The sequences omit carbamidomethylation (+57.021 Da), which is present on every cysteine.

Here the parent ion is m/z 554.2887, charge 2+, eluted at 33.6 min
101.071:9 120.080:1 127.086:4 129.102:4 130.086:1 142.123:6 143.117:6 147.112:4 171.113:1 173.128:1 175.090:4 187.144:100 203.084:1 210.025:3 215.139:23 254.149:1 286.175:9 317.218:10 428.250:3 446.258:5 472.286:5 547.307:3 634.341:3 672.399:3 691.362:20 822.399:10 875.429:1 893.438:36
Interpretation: TIAMGSTEGLK
Probability correct: 0.99
Modified residues: none; Formula: C46H82N12O17S; Calculated monoisotopic mass: 1106.5642 Da; Precursor mass error: -1.2 ppm; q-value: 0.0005; Neutral mass: 1106.563 Da; Order taken from the database: T1-I2, G9-L10
Assignments:
101.071 9 ?
120.080 1 ?
127.086 4 ?
129.102 4 y1-H2O
130.086 1 y1-NH3
142.123 6 ?
143.117 6 internal-GL-CO
147.112 4 y1
171.113 1 internal-GL
173.128 1 ?
175.090 4 internal-AM-CO
187.144 100 a2
203.084 1 internal-AM
210.025 3 ?
215.139 23 b2
254.149 1 ?
286.175 9 b3
317.218 10 y3
428.250 3 y4-H2O
446.258 5 y4
472.286 5 ?
547.307 3 y5
634.341 3 y6
672.399 3 ?
691.362 20 y7
822.399 10 y8
875.429 1 y9-H2O
893.438 36 y9

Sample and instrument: The digestion used trypsin. The measurements were made on Q Exactive.